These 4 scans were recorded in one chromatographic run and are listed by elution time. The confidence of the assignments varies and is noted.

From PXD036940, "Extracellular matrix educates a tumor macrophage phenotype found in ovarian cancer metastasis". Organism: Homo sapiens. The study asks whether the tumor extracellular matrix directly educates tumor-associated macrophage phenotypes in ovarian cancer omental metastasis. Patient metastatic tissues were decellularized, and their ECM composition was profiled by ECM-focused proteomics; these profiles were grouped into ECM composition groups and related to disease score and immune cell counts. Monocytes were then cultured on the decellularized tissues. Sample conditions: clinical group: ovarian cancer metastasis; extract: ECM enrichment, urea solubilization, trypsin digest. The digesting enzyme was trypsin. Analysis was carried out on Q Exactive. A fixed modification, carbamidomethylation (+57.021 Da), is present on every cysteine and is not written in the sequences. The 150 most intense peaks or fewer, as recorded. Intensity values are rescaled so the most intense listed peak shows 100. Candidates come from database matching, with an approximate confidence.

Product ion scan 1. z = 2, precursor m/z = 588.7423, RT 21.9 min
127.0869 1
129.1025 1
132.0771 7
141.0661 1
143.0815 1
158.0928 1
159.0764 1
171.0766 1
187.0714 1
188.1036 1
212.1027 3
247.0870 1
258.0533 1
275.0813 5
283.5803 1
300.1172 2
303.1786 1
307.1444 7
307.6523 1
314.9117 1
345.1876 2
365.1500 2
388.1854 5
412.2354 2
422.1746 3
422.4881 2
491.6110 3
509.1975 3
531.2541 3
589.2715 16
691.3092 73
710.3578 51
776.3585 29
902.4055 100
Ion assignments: 307.1444 -> y(2) +CK, 422.1746 -> y(3) +D, 691.3092 -> y(6) +PTA, 902.4055 -> y(8) +PN, 275.0813 -> b(2) +NC, 129.1025 -> y(1)-18, 258.0533 -> b(2)-17, 247.0870 -> a(2), 159.0764 -> AD-28 internal, 187.0714 -> AD internal, 212.1027 -> PN internal
Candidates, best first:
- NCPNPTADCK	0.75
Neutral mass: 1175.470 Da

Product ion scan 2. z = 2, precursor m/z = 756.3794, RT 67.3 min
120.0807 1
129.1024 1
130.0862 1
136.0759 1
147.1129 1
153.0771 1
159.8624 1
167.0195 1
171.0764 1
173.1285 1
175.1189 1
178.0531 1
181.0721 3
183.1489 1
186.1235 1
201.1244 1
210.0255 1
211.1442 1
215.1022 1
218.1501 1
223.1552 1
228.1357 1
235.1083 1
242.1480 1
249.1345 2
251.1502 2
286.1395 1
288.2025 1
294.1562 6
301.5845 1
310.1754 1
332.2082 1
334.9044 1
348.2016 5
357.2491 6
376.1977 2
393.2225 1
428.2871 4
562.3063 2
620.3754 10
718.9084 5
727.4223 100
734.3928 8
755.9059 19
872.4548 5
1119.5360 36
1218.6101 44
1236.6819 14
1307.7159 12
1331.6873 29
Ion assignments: 147.1129 -> y(1) +K, 357.2491 -> y(3) +PL, 428.2871 -> y(4) +A, 1119.5360 -> y(10), 1218.6101 -> y(11) +V, 1331.6873 -> y(12) +L, 181.0721 -> b(1) +[+43.0058]-H, 294.1562 -> b(2) +L, 393.2225 -> b(3) +V, 129.1024 -> y(1)-18, 130.0862 -> y(1)-17, 153.0771 -> a(1), 183.1489 -> PL-28 internal, 211.1442 -> PL internal
Candidates, best first:
- [+43.0058]-HLVESTNEMAPLK	0.90
PTMs: carbamylation on the N-terminus; Error: -0.5 ppm; Explained intensity: 40%; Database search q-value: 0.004; Protein match: UDP-glucose:glycoprotein glucosyltransferase 1 (UGGT1, Q9NYU2); Protein positions: 307-319; Organism: Homo sapiens; Neutral mass: 1510.744 Da

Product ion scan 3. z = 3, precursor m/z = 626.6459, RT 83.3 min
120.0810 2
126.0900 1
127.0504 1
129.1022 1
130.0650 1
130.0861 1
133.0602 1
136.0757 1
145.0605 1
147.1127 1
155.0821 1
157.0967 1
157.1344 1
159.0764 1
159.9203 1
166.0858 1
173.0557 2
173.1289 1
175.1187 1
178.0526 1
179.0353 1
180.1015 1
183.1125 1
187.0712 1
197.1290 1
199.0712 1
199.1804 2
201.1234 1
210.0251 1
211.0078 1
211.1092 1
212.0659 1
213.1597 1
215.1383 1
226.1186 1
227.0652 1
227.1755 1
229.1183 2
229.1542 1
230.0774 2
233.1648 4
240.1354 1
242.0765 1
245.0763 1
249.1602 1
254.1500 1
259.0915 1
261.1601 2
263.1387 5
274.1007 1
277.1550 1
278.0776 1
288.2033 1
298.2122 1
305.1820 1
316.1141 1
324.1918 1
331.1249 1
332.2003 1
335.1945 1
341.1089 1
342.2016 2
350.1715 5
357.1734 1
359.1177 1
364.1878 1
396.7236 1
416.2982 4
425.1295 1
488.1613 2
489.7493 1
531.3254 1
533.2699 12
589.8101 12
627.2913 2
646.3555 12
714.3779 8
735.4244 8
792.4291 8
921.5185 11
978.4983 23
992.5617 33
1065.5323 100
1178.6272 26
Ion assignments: 147.1127 -> y(1) +K, 416.2982 -> y(3) +LR, 531.3254 -> y(4) +D, 792.4291 -> y(6) +FN, 396.7236 -> y(6)(2+), 978.4983 -> y(8) +GE, 489.7493 -> y(8)(2+), 1065.5323 -> y(9) +S, 533.2699 -> y(9)(2+), 1178.6272 -> y(10) +I, 589.8101 -> y(10)(2+), 646.3555 -> y(11)(2+) +L, 173.0557 -> b(2) +DG, 230.0774 -> b(3) +G, 359.1177 -> b(4) +E, 488.1613 -> b(5) +E, 129.1022 -> y(1)-18, 130.0861 -> y(1)-17, 212.0659 -> b(3)-18, 341.1089 -> b(4)-18, 145.0605 -> a(2), 331.1249 -> a(4), 159.0764 -> GE-28 internal, 173.1289 -> IS-28 internal, 183.1125 -> IS-18 internal, 187.0712 -> GE internal, 199.1804 -> LI-28 internal, 201.1234 -> IS internal, 211.1092 -> EV-18 internal, 213.1597 -> VL internal, 227.1755 -> LI internal, 229.1183 -> EV internal, 259.0915 -> EE internal, 274.1007 -> SGE internal, 316.1141 -> GEE internal, 324.1918 -> EVL-18 internal, 342.2016 -> EVL internal, 120.0810 -> imm. F
Candidates, best first:
- DGGEEVLISGEFNDLRK	0.99
PTMs: none; Error: -0.4 ppm; Explained intensity: 71%; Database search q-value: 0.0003; Protein match: 2,4-dienoyl-CoA reductase [(3E)-enoyl-CoA-producing], mitochondrial (DECR1, Q16698); Protein positions: 300-316; Organism: Homo sapiens; Neutral mass: 1876.916 Da

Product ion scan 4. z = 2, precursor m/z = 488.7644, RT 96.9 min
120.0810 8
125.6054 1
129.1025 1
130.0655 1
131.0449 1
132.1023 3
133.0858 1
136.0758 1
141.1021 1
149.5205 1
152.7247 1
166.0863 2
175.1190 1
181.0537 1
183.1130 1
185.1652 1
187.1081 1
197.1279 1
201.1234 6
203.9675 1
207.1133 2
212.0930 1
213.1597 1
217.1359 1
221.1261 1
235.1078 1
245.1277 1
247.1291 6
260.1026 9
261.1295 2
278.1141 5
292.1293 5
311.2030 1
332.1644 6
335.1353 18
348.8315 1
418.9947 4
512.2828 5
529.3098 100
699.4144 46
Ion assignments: 175.1190 -> y(1) +R, 529.3098 -> y(5), 699.4144 -> y(7) +GL, 131.0449 -> b(1) +[+43.0058]-S, 278.1141 -> b(2) +F, 335.1353 -> b(3) +G, 512.2828 -> y(5)-17, 260.1026 -> b(2)-18, 183.1130 -> SI-18 internal, 201.1234 -> SI internal, 120.0810 -> imm. F
Candidates, best first:
- [+43.0058]-SFGLPSIGR	0.85
PTMs: carbamylation on the N-terminus; Error: +0.5 ppm; Explained intensity: 82%; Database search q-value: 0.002; Protein match: Propionyl-CoA carboxylase alpha chain, mitochondrial (PCCA, P05165); Protein positions: 408-416; Organism: Homo sapiens; Neutral mass: 975.514 Da